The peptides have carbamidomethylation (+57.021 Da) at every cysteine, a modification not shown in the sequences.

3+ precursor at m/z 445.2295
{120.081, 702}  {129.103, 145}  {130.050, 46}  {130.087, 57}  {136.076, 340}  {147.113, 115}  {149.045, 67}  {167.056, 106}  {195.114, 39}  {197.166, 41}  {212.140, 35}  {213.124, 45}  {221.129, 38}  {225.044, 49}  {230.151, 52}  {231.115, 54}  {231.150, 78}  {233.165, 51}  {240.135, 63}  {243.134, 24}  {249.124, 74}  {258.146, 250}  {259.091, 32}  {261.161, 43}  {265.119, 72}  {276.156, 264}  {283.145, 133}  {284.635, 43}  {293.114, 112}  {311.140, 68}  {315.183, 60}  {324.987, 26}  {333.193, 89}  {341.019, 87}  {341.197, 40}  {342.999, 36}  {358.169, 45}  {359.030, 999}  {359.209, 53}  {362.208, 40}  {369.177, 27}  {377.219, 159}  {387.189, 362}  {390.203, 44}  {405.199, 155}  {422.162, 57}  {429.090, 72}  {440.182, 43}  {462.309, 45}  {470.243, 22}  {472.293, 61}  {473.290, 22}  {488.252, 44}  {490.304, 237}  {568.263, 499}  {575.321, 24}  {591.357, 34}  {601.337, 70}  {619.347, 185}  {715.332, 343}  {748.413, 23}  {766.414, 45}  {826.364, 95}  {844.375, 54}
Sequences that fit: {"KTFLEFYEEK": "secure, 99%"}
Calculated monoisotopic mass: 1332.6602 Da
Mass error: +4.9 ppm
Matched intensity: 71%
Bonds covered: 8 of 9
From protein: mRNA cap guanine-N(7) methyltransferase (RNMT, O43148)
Location: 393-402
Species: Homo sapiens
Matched peaks: Imm-F (120.08), y1-18 (129.10), y1-17 (130.09), Imm-Y (136.08), y1 (147.11), b2-18 (212.14), b2-17 (213.12), TF-28 internal (221.13), b2 (230.15), TF-18 internal (231.12), FL-28 internal (233.17), LE internal (243.13), TF internal (249.12), y2-18 (258.15), EE internal (259.09), FL internal (261.16), YE-28 internal (265.12), y2 (276.16), FY-28 internal (283.15), y4(2+) (284.64), YE internal (293.11), FY internal (311.14), y5(2+) (358.17), b3-18 (359.21), TFL internal (362.21), b3 (377.22), y3-18 (387.19), FLE internal (390.20), y3 (405.20), EFY internal (440.18), a4 (462.31), b4-18 (472.29), b4 (490.30), y4 (568.26), b5-18 (601.34), b5 (619.35), y5 (715.33), b6 (766.41), y6-18 (826.36), y6 (844.38)

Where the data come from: The biological source of the sample is Homo sapiens. Proteolysis was carried out with trypsin. Ions fragmented via HCD.